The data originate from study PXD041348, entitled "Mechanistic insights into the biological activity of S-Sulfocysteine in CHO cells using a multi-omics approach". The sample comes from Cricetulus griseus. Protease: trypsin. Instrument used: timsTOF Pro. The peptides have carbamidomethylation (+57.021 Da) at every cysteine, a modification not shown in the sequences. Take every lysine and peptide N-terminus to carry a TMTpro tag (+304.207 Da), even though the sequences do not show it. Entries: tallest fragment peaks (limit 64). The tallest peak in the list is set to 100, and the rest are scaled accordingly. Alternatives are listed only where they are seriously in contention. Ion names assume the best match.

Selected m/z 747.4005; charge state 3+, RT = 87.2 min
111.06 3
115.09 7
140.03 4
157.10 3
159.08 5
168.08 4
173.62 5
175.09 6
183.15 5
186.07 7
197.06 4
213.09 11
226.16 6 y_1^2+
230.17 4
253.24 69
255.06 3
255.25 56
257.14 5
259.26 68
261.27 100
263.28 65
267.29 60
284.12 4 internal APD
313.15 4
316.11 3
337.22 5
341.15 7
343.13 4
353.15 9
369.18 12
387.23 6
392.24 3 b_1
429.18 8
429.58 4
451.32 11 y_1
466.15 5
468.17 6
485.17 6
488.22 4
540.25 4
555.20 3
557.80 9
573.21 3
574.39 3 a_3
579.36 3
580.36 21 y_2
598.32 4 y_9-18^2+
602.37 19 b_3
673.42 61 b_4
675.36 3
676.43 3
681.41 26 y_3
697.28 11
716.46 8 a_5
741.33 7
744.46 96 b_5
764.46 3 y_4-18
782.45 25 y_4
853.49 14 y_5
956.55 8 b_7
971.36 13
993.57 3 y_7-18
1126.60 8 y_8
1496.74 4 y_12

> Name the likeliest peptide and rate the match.
SPLAAPDASDSAATTEK
Confidence: near certain, 99%

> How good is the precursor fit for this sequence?
The theoretical value, m/z 747.4016, yields a relative error of -1.4 ppm.